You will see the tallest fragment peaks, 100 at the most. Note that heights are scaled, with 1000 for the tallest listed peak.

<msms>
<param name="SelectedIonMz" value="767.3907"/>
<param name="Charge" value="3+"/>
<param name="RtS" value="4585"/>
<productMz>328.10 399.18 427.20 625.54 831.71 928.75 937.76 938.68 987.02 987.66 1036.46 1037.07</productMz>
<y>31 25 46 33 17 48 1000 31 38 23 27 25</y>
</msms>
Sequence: IDVVPN(deam)GWGTPLEVFEHVYK [tentative]
Observed mass: 2299.150 Da
Identified fragments: 328.10 b3 | 399.18 a4 | 427.20 b4 | 937.76 y16++ | 1036.46 y18++

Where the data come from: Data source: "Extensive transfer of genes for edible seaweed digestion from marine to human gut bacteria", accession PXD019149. Species of origin: Bacteroides thetaiotaomicron. Bacteroides thetaiotaomicron strain 3731 was grown on seaweed-derived carrageenan or galactose as the sole carbon source, in triplicate. Soluble, secreted and membrane proteomes were enriched and analysed by LC-MS/MS to find proteins used in seaweed polysaccharide degradation. Sample details: strain: 3731. Proteins were cut into peptides with trypsin. Which instrument and fragmentation? LTQ Orbitrap Classic and CID. The fragment scans are low resolution (about ±0.5 m/z).